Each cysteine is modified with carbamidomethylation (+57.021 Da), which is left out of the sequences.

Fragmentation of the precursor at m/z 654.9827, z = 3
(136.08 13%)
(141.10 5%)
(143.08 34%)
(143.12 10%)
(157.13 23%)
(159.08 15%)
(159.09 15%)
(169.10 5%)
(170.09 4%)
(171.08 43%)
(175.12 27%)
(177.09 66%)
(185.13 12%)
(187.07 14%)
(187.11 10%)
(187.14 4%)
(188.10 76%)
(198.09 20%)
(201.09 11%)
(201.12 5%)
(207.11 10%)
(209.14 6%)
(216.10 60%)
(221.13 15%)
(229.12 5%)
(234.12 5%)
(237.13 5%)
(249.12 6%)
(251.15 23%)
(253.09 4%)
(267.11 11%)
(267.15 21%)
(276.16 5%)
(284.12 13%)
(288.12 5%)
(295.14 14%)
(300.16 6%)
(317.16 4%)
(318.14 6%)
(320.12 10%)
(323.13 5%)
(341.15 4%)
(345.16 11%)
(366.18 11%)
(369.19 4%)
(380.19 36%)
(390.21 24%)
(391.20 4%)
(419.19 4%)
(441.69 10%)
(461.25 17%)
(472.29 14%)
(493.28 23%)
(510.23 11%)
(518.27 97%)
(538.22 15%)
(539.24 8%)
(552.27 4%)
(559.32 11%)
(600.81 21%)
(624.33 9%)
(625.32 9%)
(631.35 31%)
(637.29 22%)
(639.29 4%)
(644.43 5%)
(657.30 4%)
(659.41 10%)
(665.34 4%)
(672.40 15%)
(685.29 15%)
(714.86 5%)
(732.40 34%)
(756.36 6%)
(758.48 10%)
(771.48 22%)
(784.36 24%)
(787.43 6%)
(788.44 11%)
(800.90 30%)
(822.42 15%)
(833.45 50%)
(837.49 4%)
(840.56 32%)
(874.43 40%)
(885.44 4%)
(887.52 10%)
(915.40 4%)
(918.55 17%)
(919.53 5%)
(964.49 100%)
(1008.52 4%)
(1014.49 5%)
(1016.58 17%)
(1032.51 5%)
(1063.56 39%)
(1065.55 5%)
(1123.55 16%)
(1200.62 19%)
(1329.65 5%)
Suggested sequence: NTFGDVEHVMTTLGAGGTR (confident)
Monoisotopic mass: 1961.9265 Da; Explained intensity: 49%; Bonds covered: 14 of 18; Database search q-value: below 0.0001; Protein: 3-keto-5-aminohexanoate cleavage protein (Pden_3578, A1B802); Location: 149-167; Residues whose order the peaks leave open: N1-T2, G4-D5, G16-T18
Fragment matches: 175.12 = y1, 390.21 = y4, 461.25 = y5, 518.27 = y6, 631.35 = y7, 732.40 = y8, 833.45 = y9, 964.49 = y10, 1063.56 = y11, 1200.62 = y12, 600.81 = y12 2+, 1329.65 = y13, 665.34 = y13 2+, 714.86 = y14 2+, 800.90 = y16 2+, 874.43 = y17 2+, 216.10 = b2, 198.09 = b2-H2O, 345.16 = b3-H2O, 441.69 = b8-H2O 2+, 188.10 = a2, 159.08 = int GT, 201.12 = int VE-CO, 209.14 = int HV-CO, 221.13 = int TF-CO, 229.12 = int VE, 237.13 = int HV, 249.12 = int TF, 267.11 = int EH, 320.12 = int FGD, 366.18 = int VEH

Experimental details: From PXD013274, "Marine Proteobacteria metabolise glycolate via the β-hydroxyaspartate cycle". Material from Paracoccus denitrificans PD1222 was analysed. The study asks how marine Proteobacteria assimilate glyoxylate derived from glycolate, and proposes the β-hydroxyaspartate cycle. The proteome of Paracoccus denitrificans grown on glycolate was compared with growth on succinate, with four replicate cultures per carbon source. Sample details: strain: PD1222; material: cells; time: mid-exponential phase; extract: SDS lysate, tryptic peptides (SP3). Peptides were produced with trypsin as the protease. The data come from Q Exactive.